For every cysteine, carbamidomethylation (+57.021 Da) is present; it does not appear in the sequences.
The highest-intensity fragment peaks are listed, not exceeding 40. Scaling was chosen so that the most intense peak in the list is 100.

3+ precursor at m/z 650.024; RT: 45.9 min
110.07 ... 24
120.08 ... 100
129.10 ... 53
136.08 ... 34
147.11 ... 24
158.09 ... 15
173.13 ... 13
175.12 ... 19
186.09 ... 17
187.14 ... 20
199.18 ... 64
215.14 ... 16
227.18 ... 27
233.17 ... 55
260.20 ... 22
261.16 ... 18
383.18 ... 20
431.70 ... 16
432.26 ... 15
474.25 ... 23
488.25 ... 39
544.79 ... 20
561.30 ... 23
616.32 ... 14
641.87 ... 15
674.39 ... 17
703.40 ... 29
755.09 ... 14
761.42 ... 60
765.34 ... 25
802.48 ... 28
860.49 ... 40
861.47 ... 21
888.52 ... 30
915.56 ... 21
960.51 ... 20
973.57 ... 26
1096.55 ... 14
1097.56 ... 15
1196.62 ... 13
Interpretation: FSHQHQPLLVSLESLGR (confidence 90%)
Modifications: none
Elemental formula: C87H138N26O25
Theoretical neutral mass: 1947.0326 Da
Intensity explained: 51%
Bonds covered: 9 of 16
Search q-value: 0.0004
Precursor neutral mass: 1947.050 Da
Stretches of unproven order: F1-Q6, S14-G16
Fragment ions: imm H 110.07, imm F 120.08, y1-NH3 158.09, y1 175.12, LL-CO internal 199.18, LL internal 227.18, b6²⁺ 383.18, b7²⁺ 431.70, y4 432.26, b8²⁺ 488.25, b9²⁺ 544.79, y5 561.30, y6 674.39, y7 761.42, b6 765.34, y8 860.49, y9 973.57

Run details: Proteolytic enzyme: trypsin. Instrument: Orbitrap Fusion Lumos, HCD.